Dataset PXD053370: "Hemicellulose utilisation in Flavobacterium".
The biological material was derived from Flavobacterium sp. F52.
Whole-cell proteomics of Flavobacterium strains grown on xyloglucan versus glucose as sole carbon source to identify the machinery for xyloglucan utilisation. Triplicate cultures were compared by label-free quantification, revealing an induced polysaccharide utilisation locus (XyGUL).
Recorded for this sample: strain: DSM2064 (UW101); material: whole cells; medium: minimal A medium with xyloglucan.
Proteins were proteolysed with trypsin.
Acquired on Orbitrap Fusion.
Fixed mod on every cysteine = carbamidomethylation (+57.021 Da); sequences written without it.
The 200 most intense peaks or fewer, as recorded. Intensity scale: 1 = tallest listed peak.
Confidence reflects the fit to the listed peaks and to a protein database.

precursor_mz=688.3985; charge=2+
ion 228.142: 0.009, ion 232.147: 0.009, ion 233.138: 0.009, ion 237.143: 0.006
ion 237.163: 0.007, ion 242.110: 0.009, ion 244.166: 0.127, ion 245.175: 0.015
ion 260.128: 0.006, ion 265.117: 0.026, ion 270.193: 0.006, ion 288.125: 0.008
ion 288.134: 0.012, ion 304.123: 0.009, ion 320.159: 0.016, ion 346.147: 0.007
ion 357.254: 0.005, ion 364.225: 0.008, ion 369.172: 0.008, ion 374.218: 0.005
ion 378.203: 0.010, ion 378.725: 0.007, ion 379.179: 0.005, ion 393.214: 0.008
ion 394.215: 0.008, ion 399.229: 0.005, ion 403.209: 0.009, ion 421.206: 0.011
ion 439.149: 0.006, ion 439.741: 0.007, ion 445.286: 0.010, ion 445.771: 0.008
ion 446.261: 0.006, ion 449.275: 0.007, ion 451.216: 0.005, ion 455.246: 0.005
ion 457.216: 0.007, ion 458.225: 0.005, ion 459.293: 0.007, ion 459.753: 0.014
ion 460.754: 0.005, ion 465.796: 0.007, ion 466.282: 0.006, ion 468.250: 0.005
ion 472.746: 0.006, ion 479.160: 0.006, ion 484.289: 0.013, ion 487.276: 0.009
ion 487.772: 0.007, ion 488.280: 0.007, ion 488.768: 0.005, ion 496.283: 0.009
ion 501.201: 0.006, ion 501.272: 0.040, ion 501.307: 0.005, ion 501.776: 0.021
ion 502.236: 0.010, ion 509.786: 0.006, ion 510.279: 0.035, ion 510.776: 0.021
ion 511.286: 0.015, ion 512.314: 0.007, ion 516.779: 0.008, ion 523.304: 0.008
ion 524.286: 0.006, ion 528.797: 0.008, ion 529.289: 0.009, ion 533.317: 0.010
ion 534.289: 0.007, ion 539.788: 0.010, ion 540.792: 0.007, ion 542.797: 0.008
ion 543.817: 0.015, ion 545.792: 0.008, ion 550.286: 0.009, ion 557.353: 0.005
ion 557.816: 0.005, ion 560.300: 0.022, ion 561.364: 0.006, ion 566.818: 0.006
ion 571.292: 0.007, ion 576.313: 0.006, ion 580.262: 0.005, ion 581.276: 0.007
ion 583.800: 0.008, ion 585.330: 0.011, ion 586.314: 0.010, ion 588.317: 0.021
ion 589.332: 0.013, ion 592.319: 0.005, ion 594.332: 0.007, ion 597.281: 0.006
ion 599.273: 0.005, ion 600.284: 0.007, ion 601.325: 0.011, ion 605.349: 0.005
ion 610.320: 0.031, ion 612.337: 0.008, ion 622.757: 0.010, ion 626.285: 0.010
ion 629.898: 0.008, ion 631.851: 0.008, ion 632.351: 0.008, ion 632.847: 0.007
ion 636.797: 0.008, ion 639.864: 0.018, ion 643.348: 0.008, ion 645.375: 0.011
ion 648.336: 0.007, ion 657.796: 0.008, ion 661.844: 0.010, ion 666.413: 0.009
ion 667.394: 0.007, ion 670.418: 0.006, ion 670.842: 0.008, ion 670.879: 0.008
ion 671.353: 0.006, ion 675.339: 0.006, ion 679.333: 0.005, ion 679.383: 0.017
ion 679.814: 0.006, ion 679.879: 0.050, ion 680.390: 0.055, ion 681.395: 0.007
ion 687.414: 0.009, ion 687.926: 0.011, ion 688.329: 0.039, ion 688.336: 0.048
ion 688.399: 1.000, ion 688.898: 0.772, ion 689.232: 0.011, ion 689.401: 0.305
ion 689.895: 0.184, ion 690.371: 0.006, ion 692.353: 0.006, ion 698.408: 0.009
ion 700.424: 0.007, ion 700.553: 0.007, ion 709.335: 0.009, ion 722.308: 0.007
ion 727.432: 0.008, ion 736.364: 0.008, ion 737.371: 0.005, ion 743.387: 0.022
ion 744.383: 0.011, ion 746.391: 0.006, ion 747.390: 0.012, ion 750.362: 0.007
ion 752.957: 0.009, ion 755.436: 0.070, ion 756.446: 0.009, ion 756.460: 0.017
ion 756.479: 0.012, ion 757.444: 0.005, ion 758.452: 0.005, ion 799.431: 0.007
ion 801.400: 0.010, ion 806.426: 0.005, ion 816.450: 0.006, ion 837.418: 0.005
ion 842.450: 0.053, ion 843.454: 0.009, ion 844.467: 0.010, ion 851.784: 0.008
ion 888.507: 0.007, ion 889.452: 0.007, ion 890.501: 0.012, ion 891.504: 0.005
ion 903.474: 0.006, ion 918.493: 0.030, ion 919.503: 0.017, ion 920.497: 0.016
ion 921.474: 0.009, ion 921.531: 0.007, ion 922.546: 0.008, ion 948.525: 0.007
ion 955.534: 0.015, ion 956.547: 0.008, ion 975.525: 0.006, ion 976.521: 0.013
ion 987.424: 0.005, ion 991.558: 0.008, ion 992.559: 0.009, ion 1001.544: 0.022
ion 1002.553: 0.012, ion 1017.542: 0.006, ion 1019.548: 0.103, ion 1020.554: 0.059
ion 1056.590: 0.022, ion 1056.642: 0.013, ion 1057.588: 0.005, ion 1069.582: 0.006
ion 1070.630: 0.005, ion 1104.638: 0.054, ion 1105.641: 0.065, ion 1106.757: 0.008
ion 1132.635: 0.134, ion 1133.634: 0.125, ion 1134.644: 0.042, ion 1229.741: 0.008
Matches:
  LREVSLGYTIPK [99%]
Intensity explained: 65%
Cleavages seen: 9 of 11
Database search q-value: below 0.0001
Observed mass: 1374.782 Da
Peak identities:
  244.166 y2
  270.193 b2
  357.254 y3
  399.229 b3
  421.206 internal SLGY
  459.753 b8++
  501.272 b9-H2O++
  501.776 b9-H2O++ isotope
  510.279 b9++
  510.776 b9++ isotope
  557.816 b10-H2O++
  566.818 b10++
  585.330 b5
  631.851 y11++
  632.351 y11++ isotope
  632.847 y11++ 2nd isotope
  670.418 a6
  679.383 parent-H2O++
  679.879 parent-NH3++
  688.399 parent++
  688.898 parent++ isotope
  689.401 parent++ 2nd isotope
  698.408 b6
  755.436 b7
  756.446 b7 isotope
  757.444 b7 2nd isotope
  890.501 a8
  891.504 a8 isotope
  918.493 b8
  919.503 b8 isotope
  1001.544 b9-H2O
  1002.553 b9-H2O isotope
  1019.548 b9
  1020.554 b9 isotope
  1104.638 a10
  1105.641 a10 isotope
  1132.635 b10
  1133.634 b10 isotope
  1134.644 b10 2nd isotope